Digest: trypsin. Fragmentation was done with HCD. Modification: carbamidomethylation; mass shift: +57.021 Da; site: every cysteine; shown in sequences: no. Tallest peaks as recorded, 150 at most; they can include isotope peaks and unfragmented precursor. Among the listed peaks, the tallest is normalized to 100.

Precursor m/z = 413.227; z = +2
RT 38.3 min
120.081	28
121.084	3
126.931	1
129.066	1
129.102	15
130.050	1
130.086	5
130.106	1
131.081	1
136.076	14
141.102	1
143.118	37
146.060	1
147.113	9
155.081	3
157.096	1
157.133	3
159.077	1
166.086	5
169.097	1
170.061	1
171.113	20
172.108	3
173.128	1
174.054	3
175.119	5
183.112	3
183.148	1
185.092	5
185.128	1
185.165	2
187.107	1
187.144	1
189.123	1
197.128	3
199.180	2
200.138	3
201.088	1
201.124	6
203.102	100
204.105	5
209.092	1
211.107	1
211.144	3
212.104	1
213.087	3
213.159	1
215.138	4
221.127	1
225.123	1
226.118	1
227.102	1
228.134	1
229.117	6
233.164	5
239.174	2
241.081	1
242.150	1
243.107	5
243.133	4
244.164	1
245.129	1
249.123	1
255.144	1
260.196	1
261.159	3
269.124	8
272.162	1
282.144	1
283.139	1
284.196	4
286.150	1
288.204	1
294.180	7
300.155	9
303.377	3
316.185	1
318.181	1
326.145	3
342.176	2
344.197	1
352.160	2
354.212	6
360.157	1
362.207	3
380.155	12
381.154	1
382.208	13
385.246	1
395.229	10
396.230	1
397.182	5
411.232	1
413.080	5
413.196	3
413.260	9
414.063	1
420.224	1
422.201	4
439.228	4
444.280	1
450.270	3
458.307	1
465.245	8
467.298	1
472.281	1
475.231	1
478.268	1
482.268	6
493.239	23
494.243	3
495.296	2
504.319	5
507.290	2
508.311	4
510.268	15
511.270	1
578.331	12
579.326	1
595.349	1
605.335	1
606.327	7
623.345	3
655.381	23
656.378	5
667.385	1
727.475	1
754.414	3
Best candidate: AGPGNIIPS - 98%
Calculated mass: 824.4392 Da
Matched intensity: 36%
Peptide ends: one end was not made by the enzyme
Residues whose order the peaks leave open: P8-S9
Annotated peaks:
  129.066 b2
  185.092 y2-18
  203.102 y2
  204.105 y2 M+1
  212.104 int(GPG)
  226.118 b3
  255.144 a4
  269.124 int(PGN)
  283.139 b4
  316.185 y3
  326.145 int(GPGN)
  380.155 b5-17
  382.208 int(PGNI)
  397.182 b5
  482.268 a6
  493.239 b6-17
  494.243 b6-17 M+1
  510.268 b6
  511.270 b6 M+1
  605.335 b7-18
  606.327 b7-17
  623.345 b7
  754.414 y8